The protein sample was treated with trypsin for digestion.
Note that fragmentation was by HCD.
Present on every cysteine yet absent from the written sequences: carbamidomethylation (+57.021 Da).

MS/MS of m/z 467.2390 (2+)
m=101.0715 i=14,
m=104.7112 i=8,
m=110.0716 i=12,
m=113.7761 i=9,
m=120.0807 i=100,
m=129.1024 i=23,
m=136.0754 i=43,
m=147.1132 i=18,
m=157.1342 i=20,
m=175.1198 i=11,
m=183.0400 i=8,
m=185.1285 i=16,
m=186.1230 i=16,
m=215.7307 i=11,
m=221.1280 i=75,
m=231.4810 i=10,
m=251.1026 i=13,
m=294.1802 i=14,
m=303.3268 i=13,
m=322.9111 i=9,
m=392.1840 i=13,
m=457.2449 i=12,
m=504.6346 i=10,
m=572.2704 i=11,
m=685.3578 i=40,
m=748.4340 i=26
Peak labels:
- y1 +K, 147.1132
- y2 +F, 294.1802
- y3 +Y, 457.2449
- y4 +D, 572.2704
- y5 +L, 685.3578
- y1-H2O, 129.1024
- a2, 221.1280
- int(LDY), 392.1840
- immonium F, 120.0807
- immonium Y, 136.0754
Likeliest peptide: TFLDYFK, 99%
Modifications: none
Formula: C47H64N8O12
Calculated mass: 932.4644 Da
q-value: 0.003
Protein match: Alanine--tRNA ligase (ALA1, Q5A8K2)
Residues: 32-38
Species: Candida albicans
Residues the ladder does not order: T1-F2